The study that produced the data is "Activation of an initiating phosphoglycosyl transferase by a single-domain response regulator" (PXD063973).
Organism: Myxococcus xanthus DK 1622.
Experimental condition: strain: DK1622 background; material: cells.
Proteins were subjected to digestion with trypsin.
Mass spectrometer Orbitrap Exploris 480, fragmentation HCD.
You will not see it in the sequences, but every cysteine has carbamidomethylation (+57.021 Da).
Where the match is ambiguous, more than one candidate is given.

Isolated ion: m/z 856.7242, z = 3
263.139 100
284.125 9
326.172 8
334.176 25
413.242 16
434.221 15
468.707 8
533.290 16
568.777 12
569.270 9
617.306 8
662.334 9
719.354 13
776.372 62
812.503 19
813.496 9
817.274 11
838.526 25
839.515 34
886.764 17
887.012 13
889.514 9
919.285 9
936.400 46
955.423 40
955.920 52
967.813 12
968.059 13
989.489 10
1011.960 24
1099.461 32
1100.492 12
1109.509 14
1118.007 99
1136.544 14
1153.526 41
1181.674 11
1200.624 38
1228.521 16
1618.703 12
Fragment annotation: y3 (434.221); y4 (533.290); y5 (662.334); y6 (719.354); y7 (776.372); y8 (936.400); y8++ (468.707); y9 (1099.461); y10 (1228.521); y14 (1618.703); y17++ (955.423); y18++ (1011.960); y20++ (1118.007); y21++ (1153.526); b2 (263.139); b3 (334.176); y20-NH3++ (1109.509); b10-H2O (989.489); b11-H2O (1136.544); b11-H2O++ (568.777); int. APD (284.125); int. PDL (326.172); int. PDLPGH (617.306); y17++ M+1 (955.920)
Matches:
1. VYAPDLPGHGFSVEYCGGEVCVR | near certain, 99%
Elemental formula: C113H166N30O35S2
Theoretical neutral mass: 2567.1573 Da
Error: -2.6 ppm
Matched intensity: 73%
Bond coverage: 13 of 22
Species: Myxococcus xanthus
Measured neutral mass: 2567.151 Da